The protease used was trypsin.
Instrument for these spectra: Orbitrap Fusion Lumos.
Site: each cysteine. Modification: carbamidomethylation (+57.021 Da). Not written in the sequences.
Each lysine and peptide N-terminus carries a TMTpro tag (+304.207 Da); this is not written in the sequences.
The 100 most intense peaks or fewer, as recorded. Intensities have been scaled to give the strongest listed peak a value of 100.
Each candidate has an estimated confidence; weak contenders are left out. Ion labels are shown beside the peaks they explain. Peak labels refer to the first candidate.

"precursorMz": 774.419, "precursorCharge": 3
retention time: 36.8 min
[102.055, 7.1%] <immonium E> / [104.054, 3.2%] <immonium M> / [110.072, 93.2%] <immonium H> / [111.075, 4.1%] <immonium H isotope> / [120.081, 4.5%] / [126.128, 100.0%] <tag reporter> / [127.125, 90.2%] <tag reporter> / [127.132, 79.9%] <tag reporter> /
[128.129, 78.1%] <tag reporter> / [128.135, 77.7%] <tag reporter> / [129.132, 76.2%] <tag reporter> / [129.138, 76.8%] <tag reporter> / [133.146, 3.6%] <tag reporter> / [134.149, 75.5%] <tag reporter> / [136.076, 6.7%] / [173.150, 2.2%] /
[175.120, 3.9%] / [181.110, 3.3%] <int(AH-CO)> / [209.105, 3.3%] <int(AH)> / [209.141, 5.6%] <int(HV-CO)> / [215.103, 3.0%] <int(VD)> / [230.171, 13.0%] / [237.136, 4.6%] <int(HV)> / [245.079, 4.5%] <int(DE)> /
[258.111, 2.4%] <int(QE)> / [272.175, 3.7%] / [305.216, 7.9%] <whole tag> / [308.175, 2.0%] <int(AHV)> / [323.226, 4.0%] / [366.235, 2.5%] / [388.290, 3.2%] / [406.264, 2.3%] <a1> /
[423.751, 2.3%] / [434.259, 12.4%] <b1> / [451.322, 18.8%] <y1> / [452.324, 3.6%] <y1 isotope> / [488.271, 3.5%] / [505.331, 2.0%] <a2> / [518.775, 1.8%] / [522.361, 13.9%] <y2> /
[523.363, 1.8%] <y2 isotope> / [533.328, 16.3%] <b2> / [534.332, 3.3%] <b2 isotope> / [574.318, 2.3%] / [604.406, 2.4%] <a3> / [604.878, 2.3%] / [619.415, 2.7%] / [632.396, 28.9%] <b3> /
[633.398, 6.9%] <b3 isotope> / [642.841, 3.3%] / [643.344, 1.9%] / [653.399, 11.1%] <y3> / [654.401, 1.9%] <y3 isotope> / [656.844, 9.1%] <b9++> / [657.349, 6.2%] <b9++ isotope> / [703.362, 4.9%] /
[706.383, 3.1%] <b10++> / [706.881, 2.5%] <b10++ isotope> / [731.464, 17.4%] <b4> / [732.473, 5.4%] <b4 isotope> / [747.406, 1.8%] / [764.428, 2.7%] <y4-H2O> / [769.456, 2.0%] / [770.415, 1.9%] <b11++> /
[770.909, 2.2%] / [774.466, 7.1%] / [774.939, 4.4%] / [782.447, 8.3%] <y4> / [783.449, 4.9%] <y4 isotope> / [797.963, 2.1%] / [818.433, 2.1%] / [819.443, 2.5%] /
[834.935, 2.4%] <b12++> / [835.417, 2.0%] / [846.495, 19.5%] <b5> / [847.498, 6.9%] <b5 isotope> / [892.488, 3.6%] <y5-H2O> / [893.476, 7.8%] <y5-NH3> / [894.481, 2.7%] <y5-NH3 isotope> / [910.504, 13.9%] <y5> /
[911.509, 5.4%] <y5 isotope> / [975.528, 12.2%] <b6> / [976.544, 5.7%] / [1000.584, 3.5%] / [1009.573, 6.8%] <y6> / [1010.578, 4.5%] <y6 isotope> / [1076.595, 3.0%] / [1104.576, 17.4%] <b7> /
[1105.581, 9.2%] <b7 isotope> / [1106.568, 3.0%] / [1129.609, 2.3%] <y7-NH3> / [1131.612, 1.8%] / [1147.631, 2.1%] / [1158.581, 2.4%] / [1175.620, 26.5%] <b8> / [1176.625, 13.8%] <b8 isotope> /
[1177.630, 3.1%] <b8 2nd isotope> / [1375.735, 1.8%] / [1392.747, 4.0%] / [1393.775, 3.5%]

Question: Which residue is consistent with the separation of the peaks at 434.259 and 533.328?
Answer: gap=99.069; residue=valine (V); residue mass=99.068

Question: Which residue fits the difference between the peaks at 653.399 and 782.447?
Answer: A residue mass of 129.043, that of glutamate (E), matches the observed gap of 129.048.

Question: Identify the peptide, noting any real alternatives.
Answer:
#1 EVVVDEEAHVQEMAK (prob. 99%)

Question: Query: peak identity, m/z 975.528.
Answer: Ion b6 is the peak at m/z 975.528: the first 6 residues (EVVVDE), charge 1+.

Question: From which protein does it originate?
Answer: Protein FAM185A (Fam185a, Q7TPD2), residues 317 to 331.

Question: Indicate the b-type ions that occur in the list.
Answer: b1, b2, b3, b4, b5, b6, b7, b8, b9, b10, b11 and b12.

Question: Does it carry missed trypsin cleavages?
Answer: The peptide contains none.